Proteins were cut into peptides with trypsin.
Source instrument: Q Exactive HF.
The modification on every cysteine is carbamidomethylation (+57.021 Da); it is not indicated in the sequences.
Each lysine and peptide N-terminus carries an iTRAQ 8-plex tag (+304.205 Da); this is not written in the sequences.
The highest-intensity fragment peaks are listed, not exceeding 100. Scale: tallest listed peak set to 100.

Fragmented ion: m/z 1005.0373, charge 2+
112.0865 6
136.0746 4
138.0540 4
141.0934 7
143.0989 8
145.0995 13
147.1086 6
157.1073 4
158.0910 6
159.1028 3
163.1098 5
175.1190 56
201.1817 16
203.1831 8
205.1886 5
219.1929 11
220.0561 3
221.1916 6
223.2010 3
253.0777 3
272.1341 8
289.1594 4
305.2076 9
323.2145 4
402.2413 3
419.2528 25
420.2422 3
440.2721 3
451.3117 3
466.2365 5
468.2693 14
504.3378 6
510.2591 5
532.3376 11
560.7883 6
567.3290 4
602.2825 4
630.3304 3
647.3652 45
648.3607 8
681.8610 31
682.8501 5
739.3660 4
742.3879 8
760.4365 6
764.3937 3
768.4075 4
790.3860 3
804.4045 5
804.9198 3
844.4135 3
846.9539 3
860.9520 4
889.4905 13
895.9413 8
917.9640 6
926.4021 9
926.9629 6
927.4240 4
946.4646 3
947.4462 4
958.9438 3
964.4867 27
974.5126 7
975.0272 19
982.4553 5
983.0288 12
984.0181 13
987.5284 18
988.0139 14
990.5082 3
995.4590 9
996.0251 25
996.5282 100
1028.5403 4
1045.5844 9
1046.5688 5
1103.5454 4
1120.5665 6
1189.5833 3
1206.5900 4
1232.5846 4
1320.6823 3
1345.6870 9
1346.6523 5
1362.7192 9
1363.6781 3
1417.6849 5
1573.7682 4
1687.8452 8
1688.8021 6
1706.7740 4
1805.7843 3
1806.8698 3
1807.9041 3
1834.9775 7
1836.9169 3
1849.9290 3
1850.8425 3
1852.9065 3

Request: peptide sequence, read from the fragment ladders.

The precursor at m/z 1005.0373, charge 2+, has a neutral mass of 2008.060 Da.

y series, read from the C-terminus, starting from water plus a proton (19.018):
y1 175.1190: +156.1012 = R
y2 289.1594: +114.0404 = N
y3 402.2413: +113.0819 = L/I
y(n) 964.4867: +562.2454 = a stretch of undetermined residues
y(n) 1362.7192: +398.2325 = a stretch of undetermined residues
Remainder from the last y ion to MH+: 646.35 = a stretch of undetermined residues

The b ladder begins at 1.007 (a proton) and is read from the N-terminus:
b1 419.2528: +418.2455 = N with the terminal +304.21
b2 532.3376: +113.0848 = L/I
b3 647.3652: +115.0276 = D
b4 760.4365: +113.0713 = L/I
b5 889.4905: +129.0540 = E
b6 1045.5844: +156.0939 = R

Reading, N- to C-terminus: NLDLER[562.2454 Da]LNR (unresolved stretches are given as masses). Any L could be I.

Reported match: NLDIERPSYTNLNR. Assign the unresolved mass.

PSYTN accounts for the 562.2454 gap (calc. 562.239).
Calculated mass 2008.064 Da; observed 2008.060 Da.

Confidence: 0.99
Fragment matches: 112.0865 = immonium R-NH3, 136.0746 = immonium Y, 157.1073 = y1-H2O, 158.0910 = y1-NH3, 175.1190 = y1, 272.1341 = y2-NH3, 289.1594 = y2, 305.2076 = whole tag, 402.2413 = y3, 419.2528 = b1, 504.3378 = a2, 532.3376 = b2, 560.7883 = y9(2+), 630.3304 = b3-NH3, 647.3652 = b3, 681.8610 = y11(2+), 739.3660 = y12(2+), 760.4365 = b4, 804.4045 = b11(2+), 860.9520 = b12(2+), 889.4905 = b5, 917.9640 = b13(2+), 946.4646 = y8-H2O, 947.4462 = y8-NH3, 964.4867 = y8, 996.0251 = prec-H2O(2+), 996.5282 = prec-NH3(2+), 1028.5403 = b6-NH3, 1045.5844 = b6, 1103.5454 = y9-NH3, 1120.5665 = y9, 1232.5846 = y10-NH3, 1345.6870 = y11-NH3, 1362.7192 = y11, 1573.7682 = y13-NH3, 1834.9775 = b13